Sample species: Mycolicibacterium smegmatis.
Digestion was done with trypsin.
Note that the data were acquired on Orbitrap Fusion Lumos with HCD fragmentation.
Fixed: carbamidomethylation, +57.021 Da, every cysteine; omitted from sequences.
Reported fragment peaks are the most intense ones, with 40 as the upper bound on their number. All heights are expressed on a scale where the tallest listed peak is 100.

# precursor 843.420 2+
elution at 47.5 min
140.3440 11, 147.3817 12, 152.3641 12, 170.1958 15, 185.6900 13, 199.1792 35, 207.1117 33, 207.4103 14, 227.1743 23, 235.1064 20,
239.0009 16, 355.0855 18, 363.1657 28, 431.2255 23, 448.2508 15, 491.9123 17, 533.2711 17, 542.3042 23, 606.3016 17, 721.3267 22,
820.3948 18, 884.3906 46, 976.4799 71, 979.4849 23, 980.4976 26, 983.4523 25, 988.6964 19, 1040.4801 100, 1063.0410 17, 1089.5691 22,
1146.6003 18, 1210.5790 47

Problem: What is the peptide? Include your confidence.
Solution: AYAGLGIGVYDVM(+15.99)GAGR
Confidence: secure, 99%
Alternative assignments: none close

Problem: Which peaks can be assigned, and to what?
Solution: 207.1117 a2+; 235.1064 b2+; 363.1657 b4+; 533.2711 b6+; 542.3042 y6-CH4SO+; 606.3016 y6+; 721.3267 y7+; 820.3948 y8-CH4SO+; 884.3906 y8+; 976.4799 y10-CH4SO+; 983.4523 y9+; 1040.4801 y10+; 1089.5691 y11-CH4SO+; 1210.5790 y12+

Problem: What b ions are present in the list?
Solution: b2, b4 and b6.

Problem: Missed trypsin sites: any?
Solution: None present.